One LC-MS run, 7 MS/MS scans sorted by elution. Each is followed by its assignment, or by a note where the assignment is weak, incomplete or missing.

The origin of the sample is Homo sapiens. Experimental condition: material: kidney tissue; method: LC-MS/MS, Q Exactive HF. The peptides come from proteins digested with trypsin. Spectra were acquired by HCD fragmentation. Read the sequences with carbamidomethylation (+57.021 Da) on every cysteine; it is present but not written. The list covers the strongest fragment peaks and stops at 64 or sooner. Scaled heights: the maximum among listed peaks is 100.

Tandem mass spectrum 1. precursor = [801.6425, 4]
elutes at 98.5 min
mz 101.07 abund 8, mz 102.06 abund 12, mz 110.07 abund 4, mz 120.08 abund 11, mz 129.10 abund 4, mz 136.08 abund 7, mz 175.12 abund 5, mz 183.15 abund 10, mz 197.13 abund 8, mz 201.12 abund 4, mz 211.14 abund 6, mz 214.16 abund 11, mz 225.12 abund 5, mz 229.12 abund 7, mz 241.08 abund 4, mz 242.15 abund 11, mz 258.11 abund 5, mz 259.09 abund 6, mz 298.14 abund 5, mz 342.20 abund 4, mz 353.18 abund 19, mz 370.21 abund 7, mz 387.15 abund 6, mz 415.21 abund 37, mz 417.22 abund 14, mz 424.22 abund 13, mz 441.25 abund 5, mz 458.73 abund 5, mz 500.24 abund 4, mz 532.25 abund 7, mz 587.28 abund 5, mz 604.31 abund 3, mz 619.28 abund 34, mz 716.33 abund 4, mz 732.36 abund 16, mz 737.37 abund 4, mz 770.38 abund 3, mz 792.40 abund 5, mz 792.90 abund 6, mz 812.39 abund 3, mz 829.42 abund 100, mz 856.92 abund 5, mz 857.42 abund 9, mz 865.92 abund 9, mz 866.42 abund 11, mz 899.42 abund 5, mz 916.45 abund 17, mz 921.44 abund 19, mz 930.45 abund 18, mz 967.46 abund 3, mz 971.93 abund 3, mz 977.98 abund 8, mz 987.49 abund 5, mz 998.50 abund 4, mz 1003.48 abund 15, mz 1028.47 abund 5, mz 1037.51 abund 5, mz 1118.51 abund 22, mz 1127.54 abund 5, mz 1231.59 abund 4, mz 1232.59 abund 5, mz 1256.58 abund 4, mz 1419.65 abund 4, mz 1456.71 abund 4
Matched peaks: 101.07 (a1), 102.06 (imm(E)), 110.07 (imm(H)), 136.08 (imm(Y)), 175.12 (y1), 183.15 (int(PL-CO)), 201.12 (int(LS)), 211.14 (int(PL)), 214.16 (a2), 225.12 (b2-NH3), 229.12 (int(EV)), 241.08 (int(EE-H2O)), 242.15 (b2), 258.11 (int(QE)), 259.09 (int(EE)), 342.20 (int(LID)), 353.18 (b3-NH3), 370.21 (b3), 387.15 (int(QEE)), 415.21 (y7 2+), 417.22 (y3), 424.22 (b4-NH3), 441.25 (b4), 458.73 (y8 2+), 500.24 (int(LQEE)), 532.25 (y4), 587.28 (b5-NH3), 604.31 (b5), 619.28 (y5), 716.33 (b6-NH3), 732.36 (y6), 737.37 (b12 2+), 792.40 (b13-H2O 2+), 792.90 (b13-H2O 2+ isotope), 812.39 (y7-NH3), 829.42 (y7), 856.92 (b14-H2O 2+), 857.42 (b14-NH3 2+), 865.92 (b14 2+), 866.42 (b14 2+ isotope), 899.42 (y8-NH3), 916.45 (y8), 921.44 (b15-H2O 2+), 930.45 (b15 2+), 977.98 (b16-H2O 2+), 1003.48 (y9), 1118.51 (y10), 1231.59 (y11), 1232.59 (y11 isotope), 1456.71 (b12-NH3)
Top hit: QLQAYEVEYHVLQEELIDSSPLSDNQR (0.99)

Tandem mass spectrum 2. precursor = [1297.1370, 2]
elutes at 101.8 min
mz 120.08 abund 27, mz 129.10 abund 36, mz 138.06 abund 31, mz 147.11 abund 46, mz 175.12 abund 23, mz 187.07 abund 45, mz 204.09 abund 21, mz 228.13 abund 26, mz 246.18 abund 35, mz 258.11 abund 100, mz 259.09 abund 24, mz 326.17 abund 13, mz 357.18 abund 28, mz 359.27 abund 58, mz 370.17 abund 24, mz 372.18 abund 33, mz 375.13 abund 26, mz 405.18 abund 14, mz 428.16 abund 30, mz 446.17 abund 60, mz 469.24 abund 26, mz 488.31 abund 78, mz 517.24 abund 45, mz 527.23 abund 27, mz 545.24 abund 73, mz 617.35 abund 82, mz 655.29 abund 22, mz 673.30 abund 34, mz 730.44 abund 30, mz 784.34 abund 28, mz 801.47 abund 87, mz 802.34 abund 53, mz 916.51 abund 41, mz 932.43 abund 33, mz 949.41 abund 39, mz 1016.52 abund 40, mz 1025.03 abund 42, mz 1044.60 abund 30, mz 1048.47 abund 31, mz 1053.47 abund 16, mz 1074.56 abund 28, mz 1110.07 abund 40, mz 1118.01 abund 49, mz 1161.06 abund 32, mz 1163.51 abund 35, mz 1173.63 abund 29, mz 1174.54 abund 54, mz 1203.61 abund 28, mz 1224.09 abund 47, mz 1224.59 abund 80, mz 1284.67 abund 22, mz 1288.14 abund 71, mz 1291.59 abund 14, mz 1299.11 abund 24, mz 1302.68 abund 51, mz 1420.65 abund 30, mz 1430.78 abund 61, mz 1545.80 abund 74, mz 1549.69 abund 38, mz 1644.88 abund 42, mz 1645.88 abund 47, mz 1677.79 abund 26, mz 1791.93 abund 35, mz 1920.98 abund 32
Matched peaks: 120.08 (imm(F)), 129.10 (y1-H2O), 147.11 (y1), 187.07 (int(GE)), 228.13 (int(VQ)), 246.18 (y2), 258.11 (int(QE)), 259.09 (int(EE)), 357.18 (int(VQE)), 359.27 (y3), 372.18 (int(IEE)), 375.13 (b4), 405.18 (int(QEF)), 428.16 (b5-H2O), 446.17 (b5), 488.31 (y4), 517.24 (a6), 527.23 (b6-H2O), 545.24 (b6), 617.35 (y5), 655.29 (b7-H2O), 673.30 (b7), 730.44 (y6), 784.34 (b8-H2O), 801.47 (y7), 802.34 (b8), 916.51 (y8), 932.43 (b17 2+), 949.41 (b9), 1016.52 (y17-NH3 2+), 1025.03 (y17 2+), 1044.60 (y9), 1048.47 (b10), 1074.56 (y18 2+), 1110.07 (y19 2+), 1118.01 (b20 2+), 1163.51 (b11), 1173.63 (y10), 1224.09 (b22 2+), 1224.59 (b22 2+ isotope), 1284.67 (y11-H2O), 1288.14 (prec-H2O 2+), 1291.59 (b12), 1302.68 (y11), 1420.65 (b13), 1430.78 (y12), 1545.80 (y13), 1549.69 (b14), 1644.88 (y14), 1645.88 (y14 isotope), 1677.79 (b15), 1791.93 (y15), 1920.98 (y16)
Top hit: GMGEAVQEFVDKEEKDAIEELVK (0.99)

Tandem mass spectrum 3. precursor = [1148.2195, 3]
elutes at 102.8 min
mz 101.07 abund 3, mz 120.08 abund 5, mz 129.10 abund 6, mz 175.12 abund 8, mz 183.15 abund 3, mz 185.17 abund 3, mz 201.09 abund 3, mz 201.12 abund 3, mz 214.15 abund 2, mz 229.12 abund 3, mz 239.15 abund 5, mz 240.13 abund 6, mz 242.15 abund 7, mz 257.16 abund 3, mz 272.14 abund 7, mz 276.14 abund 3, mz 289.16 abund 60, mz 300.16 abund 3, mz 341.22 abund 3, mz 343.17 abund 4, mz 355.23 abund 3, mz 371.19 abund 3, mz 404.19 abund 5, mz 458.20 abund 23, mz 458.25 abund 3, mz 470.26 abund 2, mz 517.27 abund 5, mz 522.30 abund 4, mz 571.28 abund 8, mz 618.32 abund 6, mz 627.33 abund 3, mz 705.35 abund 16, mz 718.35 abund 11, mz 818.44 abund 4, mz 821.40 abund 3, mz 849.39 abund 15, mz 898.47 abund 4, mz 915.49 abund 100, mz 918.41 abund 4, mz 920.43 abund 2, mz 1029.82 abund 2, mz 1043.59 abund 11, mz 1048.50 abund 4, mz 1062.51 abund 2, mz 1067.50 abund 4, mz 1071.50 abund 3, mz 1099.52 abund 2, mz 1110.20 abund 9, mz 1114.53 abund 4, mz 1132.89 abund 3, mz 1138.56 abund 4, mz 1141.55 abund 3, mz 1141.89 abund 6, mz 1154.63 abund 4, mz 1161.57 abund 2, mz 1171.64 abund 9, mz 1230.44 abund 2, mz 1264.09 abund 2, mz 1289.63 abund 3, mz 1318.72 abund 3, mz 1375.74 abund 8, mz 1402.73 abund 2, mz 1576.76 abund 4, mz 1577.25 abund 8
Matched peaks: 101.07 (imm(Q)), 120.08 (imm(F)), 175.12 (y1), 201.09 (a2), 201.12 (int(IS)), 214.15 (int(IQ-CO)), 229.12 (int(DL)), 242.15 (int(IQ)), 257.16 (int(QK)), 272.14 (y2-NH3), 276.14 (int(FQ)), 289.16 (y2), 300.16 (int(VEA)), 341.22 (int(QLV)), 355.23 (int(IQL)), 404.19 (y3), 458.25 (y8 2+), 470.26 (int(DIQL)), 517.27 (y4), 522.30 (y9 2+), 618.32 (y5), 627.33 (int(PISTLD)), 705.35 (y6), 818.44 (y7), 898.47 (y8-NH3), 915.49 (y8), 1043.59 (y9), 1171.64 (y10), 1318.72 (y11), 1375.74 (y12)
Top hit: (+42.01)-GEDLFMCMDIQLVEALCGFQKPISTLDNR (0.90)

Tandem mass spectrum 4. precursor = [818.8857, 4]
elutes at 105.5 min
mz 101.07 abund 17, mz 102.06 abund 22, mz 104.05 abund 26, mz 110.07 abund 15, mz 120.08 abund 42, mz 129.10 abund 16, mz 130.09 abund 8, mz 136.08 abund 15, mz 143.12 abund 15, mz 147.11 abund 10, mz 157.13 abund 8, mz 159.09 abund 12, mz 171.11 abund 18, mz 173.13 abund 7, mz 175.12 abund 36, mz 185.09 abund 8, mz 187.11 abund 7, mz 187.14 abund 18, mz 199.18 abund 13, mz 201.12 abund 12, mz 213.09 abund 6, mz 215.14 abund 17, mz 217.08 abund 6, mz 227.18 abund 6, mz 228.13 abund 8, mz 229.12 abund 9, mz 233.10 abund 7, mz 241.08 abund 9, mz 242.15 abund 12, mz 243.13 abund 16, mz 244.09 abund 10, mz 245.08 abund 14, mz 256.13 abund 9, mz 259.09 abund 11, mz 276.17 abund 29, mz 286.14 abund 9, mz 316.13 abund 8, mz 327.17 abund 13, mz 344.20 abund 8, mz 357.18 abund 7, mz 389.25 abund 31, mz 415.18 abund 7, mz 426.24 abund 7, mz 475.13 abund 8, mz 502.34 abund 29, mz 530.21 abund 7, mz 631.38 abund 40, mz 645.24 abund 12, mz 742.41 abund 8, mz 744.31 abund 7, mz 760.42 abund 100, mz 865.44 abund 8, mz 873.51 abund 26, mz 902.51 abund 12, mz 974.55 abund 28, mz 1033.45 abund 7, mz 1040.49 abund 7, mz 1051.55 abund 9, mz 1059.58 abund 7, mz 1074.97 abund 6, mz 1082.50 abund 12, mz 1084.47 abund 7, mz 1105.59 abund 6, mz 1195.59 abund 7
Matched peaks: 102.06 (imm(E)), 104.05 (imm(M)), 110.07 (imm(H)), 143.12 (a2), 171.11 (b2), 175.12 (y1), 187.14 (int(TI-CO)), 199.18 (int(LL-CO)), 215.14 (int(TI)), 217.08 (int(DE-CO)), 227.18 (int(LL)), 233.10 (int(TM)), 241.08 (int(EE-H2O)), 243.13 (int(IE)), 244.09 (int(NE)), 245.08 (int(DE)), 259.09 (int(EE)), 276.17 (y2), 286.14 (b3), 389.25 (y3), 415.18 (b4), 475.13 (int(DEDD)), 502.34 (y4), 530.21 (b5), 631.38 (y5), 645.24 (b6), 742.41 (y6-H2O), 744.31 (b7), 760.42 (y6), 873.51 (y7), 974.55 (y8), 1033.45 (b19 2+), 1074.97 (b20-H2O 2+), 1105.59 (y9)
Top hit: VADEDDVDNEEAALLHEEATMTIEELLTR at M+1 (0.70); or VADEDDVDN(+0.98)EEAALLHEEATMTIEELLTR (0.15)
A deamidated peptide is hard to tell from a heavier isotope of the unmodified one.

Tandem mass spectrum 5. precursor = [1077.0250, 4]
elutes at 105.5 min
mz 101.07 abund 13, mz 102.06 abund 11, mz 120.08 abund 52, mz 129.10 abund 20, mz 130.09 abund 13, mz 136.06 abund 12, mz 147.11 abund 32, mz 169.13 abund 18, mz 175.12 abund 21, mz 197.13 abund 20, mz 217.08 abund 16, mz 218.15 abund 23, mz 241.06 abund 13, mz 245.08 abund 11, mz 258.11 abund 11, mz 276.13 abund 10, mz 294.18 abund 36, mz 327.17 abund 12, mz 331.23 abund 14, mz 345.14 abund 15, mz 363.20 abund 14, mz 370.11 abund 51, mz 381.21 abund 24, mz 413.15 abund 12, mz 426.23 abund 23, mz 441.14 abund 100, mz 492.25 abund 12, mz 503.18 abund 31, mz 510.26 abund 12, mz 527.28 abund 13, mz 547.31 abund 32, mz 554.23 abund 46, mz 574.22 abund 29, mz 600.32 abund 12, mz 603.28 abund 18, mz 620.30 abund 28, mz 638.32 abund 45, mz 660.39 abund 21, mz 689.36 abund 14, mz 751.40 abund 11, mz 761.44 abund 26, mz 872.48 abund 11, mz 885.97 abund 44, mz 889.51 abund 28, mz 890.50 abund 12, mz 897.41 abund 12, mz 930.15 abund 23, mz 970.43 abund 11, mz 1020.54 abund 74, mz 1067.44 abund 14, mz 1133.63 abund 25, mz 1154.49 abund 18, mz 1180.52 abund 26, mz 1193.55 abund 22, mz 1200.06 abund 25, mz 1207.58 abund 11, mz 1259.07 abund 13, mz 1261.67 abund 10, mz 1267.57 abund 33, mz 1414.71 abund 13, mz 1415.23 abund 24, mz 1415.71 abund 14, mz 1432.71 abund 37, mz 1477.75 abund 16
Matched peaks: 101.07 (imm(Q)), 102.06 (imm(E)), 120.08 (imm(F)), 129.10 (y1-H2O), 130.09 (y1-NH3), 147.11 (y1), 218.15 (y2), 294.18 (int(PPV)), 331.23 (y3), 345.14 (int(SEQ)), 381.21 (int(PPVS)), 510.26 (int(PPVSE)), 547.31 (y5), 603.28 (b6-NH3), 620.30 (b6), 638.32 (int(PPVSEQ)), 660.39 (y6), 761.44 (y7), 872.48 (y8-NH3), 885.97 (y16 2+), 889.51 (y8), 1020.54 (y9), 1133.63 (y10), 1259.07 (b24-NH3 2+), 1261.67 (y11), 1267.57 (b24 2+), 1477.75 (y13)
Top hit: SAFSNLSTSQMLSPAQDSHTNTDLPPVSEQIMQTLSELAK at M+1 (0.55); or SAFSNLSTSQMLSPAQDSHTN(+0.98)TDLPPVSEQIMQTLSELAK (0.15); or SAFSNLSTSQ(+0.98)MLSPAQDSHTNTDLPPVSEQIMQTLSELAK (0.10); or SAFSNLSTSQMLSPAQ(+0.98)DSHTNTDLPPVSEQIMQTLSELAK (0.10)

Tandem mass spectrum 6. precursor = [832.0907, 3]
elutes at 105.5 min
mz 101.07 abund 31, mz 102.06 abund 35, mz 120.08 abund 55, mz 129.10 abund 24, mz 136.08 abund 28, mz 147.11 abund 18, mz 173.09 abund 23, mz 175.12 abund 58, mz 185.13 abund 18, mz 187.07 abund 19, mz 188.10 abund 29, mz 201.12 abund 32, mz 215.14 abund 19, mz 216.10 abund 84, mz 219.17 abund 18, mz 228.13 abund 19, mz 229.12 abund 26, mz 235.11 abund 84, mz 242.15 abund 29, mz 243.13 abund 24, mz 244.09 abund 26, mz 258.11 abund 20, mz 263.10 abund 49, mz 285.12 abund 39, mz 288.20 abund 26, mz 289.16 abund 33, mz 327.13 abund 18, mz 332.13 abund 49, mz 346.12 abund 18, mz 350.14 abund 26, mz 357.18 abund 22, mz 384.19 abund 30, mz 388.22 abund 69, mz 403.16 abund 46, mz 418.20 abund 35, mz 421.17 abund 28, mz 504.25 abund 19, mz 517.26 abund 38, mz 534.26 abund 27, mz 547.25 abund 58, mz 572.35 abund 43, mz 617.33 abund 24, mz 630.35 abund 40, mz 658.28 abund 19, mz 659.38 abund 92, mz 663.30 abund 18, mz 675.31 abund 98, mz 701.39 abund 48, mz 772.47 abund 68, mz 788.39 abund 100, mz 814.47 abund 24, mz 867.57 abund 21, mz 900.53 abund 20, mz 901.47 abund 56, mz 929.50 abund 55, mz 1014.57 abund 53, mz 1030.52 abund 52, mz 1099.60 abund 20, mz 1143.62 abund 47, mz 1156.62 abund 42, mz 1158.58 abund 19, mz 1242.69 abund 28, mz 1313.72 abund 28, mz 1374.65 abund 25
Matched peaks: 101.07 (imm(Q)), 102.06 (imm(E)), 120.08 (imm(F)), 175.12 (y1), 188.10 (a2), 216.10 (b2), 285.12 (b3-H2O), 288.20 (y2), 332.13 (int(DFS-H2O)), 350.14 (int(DFS)), 384.19 (b4-H2O), 572.35 (y5), 659.38 (y6), 772.47 (y7), 900.53 (y8), 929.50 (y17-NH3 2+), 1014.57 (y9), 1143.62 (y10), 1242.69 (y11), 1313.72 (y12)
Top hit: NTSVSMVDFSIAVENQLSGNLLR (0.99)

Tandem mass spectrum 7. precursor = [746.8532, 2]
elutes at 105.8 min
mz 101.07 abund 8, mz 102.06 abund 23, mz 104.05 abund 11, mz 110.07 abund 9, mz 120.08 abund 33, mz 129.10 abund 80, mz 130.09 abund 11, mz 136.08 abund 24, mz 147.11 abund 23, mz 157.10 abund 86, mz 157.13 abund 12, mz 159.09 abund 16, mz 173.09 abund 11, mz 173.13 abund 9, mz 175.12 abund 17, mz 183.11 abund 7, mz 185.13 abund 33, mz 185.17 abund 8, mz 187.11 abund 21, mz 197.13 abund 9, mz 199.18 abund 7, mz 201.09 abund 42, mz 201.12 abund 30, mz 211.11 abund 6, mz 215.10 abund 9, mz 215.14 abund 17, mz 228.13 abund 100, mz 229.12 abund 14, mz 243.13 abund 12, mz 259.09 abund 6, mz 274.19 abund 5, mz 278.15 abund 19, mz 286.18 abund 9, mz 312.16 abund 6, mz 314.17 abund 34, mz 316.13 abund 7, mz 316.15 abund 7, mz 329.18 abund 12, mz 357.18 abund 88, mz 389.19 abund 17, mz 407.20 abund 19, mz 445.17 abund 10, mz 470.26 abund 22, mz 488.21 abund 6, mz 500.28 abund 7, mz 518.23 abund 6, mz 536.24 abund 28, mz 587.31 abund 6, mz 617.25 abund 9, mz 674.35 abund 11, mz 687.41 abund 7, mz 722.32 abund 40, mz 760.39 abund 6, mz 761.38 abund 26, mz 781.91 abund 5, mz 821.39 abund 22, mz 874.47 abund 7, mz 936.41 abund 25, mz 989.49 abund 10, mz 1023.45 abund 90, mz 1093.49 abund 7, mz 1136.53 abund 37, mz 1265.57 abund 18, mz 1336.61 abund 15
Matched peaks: 102.06 (imm(E)), 104.05 (imm(M)), 129.10 (a1), 130.09 (y1-NH3), 147.11 (y1), 157.10 (b1), 159.09 (imm(W)), 173.09 (int(AE-CO)), 173.13 (int(IS-CO)), 183.11 (int(IS-H2O)), 187.11 (int(DV-CO)), 201.09 (int(AE)), 201.12 (int(IS)), 215.10 (int(DV)), 215.14 (int(EI-CO)), 228.13 (b2), 243.13 (int(EI)), 259.09 (int(EE)), 278.15 (y2), 314.17 (int(AEI)), 316.13 (int(WE)), 316.15 (int(ISD)), 329.18 (a3), 357.18 (b3), 389.19 (y3-H2O), 407.20 (y3), 445.17 (int(WEE)), 470.26 (b4), 488.21 (int(SDVW)), 518.23 (y4-H2O), 536.24 (y4), 722.32 (y5), 821.39 (y6), 936.41 (y7), 1023.45 (y8), 1136.53 (y9), 1265.57 (y10), 1336.61 (y11)
Top hit: (+43.01)-LAEISDVWEEMK (0.99)